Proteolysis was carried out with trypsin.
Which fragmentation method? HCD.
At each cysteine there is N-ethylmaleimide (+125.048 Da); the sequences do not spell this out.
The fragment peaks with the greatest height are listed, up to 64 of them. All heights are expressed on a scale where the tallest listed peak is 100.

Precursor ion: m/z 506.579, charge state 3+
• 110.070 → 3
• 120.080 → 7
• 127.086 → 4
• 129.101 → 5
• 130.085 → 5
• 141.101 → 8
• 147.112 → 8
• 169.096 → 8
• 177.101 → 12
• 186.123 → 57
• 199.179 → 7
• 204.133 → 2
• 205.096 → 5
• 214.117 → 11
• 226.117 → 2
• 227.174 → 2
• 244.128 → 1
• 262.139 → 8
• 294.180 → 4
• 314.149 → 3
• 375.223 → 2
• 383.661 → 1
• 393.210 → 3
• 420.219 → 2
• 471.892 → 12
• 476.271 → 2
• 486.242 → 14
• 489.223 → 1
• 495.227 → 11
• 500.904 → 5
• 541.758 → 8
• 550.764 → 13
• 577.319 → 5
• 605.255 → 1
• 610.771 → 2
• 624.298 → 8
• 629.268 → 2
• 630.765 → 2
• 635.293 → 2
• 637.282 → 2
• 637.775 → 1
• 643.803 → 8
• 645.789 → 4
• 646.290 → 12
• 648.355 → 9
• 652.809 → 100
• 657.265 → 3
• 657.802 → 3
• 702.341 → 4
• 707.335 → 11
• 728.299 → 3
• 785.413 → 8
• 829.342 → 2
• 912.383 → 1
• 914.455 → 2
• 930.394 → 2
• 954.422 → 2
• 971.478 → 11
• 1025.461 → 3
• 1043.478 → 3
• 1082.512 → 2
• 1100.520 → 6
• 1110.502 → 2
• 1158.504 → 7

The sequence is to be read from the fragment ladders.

The neutral mass calculated from the precursor m/z 506.579 and charge 3+ is 1516.715 Da.

y ladder as read from the C-terminus, with water plus a proton (19.018) as the base:
y1 147.112: +128.094 = K
y2 262.139: +115.027 = D
y3 375.223: +113.084 = L/I
y4 476.271: +101.048 = T
y5 577.319: +101.048 = T
y6 648.355: +71.036 = A
y7 785.413: +137.058 = H
y8 914.455: +129.042 = E
y9 971.478: +57.023 = G
y10 1100.520: +129.042 = E
Remainder from the last y ion to MH+: 417.20 = unidentified residues

Together the steps give [gap 417.20]EGEHATTLDK, with each open stretch written as its mass. I and L are not distinguished.

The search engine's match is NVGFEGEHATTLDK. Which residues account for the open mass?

Gap 417.20 -> NVGF (417.201)
Total: 1516.716 Da calculated, 1516.715 Da from the precursor.

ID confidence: 0.99
Peaks accounted for: y1 = 147.112, y2 = 262.139, y3 = 375.223, y4 = 476.271, y5 = 577.319, y6 = 648.355, y7 = 785.413, y7^2+ = 393.210, y8 = 914.455, y9 = 971.478, y9^2+ = 486.242, y10 = 1100.520, y10^2+ = 550.764, y11^2+ = 624.298, y12^2+ = 652.809, y13^2+ = 702.341, b2 = 214.117, y1-18 = 129.101, y1-17 = 130.085, y2-18 = 244.128, y10-18 = 1082.512, y10-18^2+ = 541.758, y12-18^2+ = 643.803, a2 = 186.123, precursor-17^3+ = 500.904, int(GF-28) = 177.101, int(GF) = 205.096, immonium H = 110.070, immonium F = 120.080